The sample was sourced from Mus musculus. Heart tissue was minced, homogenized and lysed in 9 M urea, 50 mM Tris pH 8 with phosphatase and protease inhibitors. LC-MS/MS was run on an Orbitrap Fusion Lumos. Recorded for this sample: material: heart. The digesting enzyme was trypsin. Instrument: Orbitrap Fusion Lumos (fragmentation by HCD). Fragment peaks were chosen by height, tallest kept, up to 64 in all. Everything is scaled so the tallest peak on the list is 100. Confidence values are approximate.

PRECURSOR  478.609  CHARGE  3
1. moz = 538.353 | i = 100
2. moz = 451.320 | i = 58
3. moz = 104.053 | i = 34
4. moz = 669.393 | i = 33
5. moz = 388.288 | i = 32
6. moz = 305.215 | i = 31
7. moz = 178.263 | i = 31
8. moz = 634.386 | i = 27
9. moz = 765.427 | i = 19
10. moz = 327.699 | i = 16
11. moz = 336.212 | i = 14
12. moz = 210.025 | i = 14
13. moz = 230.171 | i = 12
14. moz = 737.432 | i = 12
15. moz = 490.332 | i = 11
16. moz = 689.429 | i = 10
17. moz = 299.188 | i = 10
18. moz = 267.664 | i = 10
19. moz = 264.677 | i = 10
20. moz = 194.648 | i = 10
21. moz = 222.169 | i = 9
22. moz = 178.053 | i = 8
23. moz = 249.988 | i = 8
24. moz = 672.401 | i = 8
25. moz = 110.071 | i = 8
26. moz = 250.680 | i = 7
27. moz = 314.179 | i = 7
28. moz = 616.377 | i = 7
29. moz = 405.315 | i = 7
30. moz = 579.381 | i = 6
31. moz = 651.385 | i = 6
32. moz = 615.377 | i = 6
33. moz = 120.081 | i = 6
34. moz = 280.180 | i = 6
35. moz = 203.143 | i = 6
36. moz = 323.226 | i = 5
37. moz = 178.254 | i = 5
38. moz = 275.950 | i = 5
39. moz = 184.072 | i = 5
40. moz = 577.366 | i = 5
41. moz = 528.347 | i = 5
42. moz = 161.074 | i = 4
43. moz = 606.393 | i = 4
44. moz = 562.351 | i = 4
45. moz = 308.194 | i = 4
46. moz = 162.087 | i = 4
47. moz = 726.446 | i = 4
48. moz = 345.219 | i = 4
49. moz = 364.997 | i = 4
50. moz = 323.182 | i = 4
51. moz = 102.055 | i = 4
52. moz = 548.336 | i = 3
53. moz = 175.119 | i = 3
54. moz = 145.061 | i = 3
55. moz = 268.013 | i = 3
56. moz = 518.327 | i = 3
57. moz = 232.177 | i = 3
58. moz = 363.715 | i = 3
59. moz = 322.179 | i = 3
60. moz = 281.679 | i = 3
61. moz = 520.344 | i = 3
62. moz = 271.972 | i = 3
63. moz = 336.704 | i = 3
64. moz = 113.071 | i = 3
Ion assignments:
- y1, 451.320
- y2, 538.353
- y3, 669.393
- b2, 490.332
- b3, 577.366
- b4, 634.386
- b5, 765.427
- y2-H2O, 520.344
- y3-H2O, 651.385
- b3-H2O++, 280.180
- b4-H2O, 616.377
- a1, 405.315
- a4, 606.393
- a5, 737.432
- int. GS, 145.061
- imm M, 104.053
- intact tag, 305.215
Match: K(tmtpro)GSGMMSK(tmtpro)
P(correct): 80%
Also possible: (tmtpro)-KGSGMMSK(tmtpro) (prob. 10%)
Same sequence; the site is what is uncertain.
Protein: Calretinin (Calb2, Q08331) | Position in protein: 53-60